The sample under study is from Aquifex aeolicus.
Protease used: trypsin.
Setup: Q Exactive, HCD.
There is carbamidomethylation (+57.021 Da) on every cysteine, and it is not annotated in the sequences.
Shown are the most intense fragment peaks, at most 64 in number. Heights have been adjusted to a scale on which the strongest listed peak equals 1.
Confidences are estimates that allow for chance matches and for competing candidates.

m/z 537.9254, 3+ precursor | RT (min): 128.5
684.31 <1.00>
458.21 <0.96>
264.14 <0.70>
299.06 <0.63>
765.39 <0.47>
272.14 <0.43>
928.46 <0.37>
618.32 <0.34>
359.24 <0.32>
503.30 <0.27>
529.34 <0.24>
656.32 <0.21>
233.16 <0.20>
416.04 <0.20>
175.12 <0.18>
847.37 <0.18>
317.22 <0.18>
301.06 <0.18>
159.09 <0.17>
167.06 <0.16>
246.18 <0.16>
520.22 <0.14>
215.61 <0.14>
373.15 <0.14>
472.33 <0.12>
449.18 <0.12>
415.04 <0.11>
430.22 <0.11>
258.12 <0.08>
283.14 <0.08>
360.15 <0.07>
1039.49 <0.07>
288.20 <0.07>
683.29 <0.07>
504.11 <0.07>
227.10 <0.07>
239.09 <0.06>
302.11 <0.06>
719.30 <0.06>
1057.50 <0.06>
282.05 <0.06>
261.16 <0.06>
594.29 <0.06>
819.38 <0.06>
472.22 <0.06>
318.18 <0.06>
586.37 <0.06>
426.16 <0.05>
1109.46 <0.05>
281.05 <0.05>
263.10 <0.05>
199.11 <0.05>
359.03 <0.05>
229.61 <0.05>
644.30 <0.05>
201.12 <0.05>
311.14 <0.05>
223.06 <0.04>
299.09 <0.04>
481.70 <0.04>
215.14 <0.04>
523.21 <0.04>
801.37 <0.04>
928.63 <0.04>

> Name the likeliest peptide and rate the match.
1. RDWPEYFDWAVK: 99%

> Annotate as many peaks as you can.
mz,ion
246.18,y2
317.22,y3
503.30,y4
618.32,y5
765.39,y6
928.46,y7
1057.50,y8
272.14,b2
458.21,b3
229.61,b3^2
684.31,b5
847.37,b6
1109.46,b8
1039.49,y8-H2O
430.22,a3
656.32,a5
819.38,a6
199.11,int. PE-CO
227.10,int. PE
258.12,int. WA
263.10,int. FD
283.14,int. YF-CO
302.11,int. DW
311.14,int. YF
373.15,int. DWA
426.16,int. YFD
449.18,int. FDW
472.22,int. DWAV
520.22,int. FDWA
159.09,imm. W